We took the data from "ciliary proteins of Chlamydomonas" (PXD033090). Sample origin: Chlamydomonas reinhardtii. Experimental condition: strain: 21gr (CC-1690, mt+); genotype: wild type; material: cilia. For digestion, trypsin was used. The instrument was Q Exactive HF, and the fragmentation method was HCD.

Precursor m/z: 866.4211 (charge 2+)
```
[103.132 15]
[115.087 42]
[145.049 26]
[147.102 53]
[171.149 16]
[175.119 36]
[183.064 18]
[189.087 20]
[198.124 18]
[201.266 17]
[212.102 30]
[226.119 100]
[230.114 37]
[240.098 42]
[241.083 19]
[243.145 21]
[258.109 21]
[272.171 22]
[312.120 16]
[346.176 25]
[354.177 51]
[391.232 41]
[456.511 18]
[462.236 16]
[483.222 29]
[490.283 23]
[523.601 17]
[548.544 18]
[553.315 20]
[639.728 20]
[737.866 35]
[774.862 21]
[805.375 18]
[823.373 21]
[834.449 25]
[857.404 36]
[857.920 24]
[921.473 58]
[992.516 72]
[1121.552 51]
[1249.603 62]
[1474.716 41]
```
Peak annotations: y1 +R (175.119); y4 +AML (490.283); y8 (834.449); y9 +S (921.473); y10 +A (992.516); y11 +E (1121.552); y12 +Q (1249.603); y14 +PQ (1474.716); y14++ (737.866); b2 +QE (258.109); b4 +PQ (483.222); b2-H2O (240.098); b2-NH3 (241.083); a2 (230.114); precursor-H2O++ (857.404); precursor-NH3++ (857.920); int ST (189.087); int PQ-CO (198.124); int PQ (226.119); int PQQ (354.177)
Proposed sequence: QEPQQEASTTAAAMLR
Reliability: very high, 99%
Modified residues: none | Formula: C70H118N22O27S | Calculated monoisotopic mass: 1730.8257 Da | Bonds covered: 8 of 15 | Species: Chlamydomonas reinhardtii | Observed mass: 1730.828 Da | Order taken from the database: Q1-E2, P3-Q4, T9-A12, A13-L15